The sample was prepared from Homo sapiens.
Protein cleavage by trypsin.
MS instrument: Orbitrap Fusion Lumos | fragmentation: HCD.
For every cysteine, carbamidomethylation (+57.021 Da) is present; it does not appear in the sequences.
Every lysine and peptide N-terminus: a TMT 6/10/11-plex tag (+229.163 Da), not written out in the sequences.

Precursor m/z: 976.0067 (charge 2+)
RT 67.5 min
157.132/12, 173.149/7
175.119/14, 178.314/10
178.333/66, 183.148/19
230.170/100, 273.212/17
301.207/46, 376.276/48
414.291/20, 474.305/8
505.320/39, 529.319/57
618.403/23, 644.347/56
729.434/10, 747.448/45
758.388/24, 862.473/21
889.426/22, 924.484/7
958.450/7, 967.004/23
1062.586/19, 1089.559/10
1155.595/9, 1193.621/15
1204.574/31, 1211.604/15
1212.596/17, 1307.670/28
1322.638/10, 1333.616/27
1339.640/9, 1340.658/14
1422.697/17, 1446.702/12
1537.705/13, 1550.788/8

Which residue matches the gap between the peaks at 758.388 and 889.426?
Spacing 131.038 -> methionine (M), residue mass 131.040.

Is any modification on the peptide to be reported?
No reportable modification.

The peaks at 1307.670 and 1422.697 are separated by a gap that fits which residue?
A gap of 115.027 fits aspartate (D), residue mass 115.027.

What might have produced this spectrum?
AIDDNMSLDEIEK
Confidence: 0.99

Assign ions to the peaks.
{"y(1)": 376.276, "y(2)": 505.320, "y(3)": 618.403, "y(4)": 747.448, "y(5)": 862.473, "y(7)": 1062.586, "y(8)": 1193.621, "y(9)": 1307.670, "y(10)": 1422.697, "b(1)": 301.207, "b(2)": 414.291, "b(3)": 529.319, "b(4)": 644.347, "b(5)": 758.388, "b(6)": 889.426, "b(9)": 1204.574, "b(10)": 1333.616, "b(11)": 1446.702, "y(4)-H2O": 729.434, "b(7)-H2O": 958.450, "a(1)": 273.212, "precursor-H2O++": 967.004, "tag ion": 230.170}

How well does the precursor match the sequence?
With a calculated m/z of 976.0084, the error comes to -1.7 ppm.

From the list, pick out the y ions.
y1, y2, y3, y4, y5, y7, y8, y9 and y10.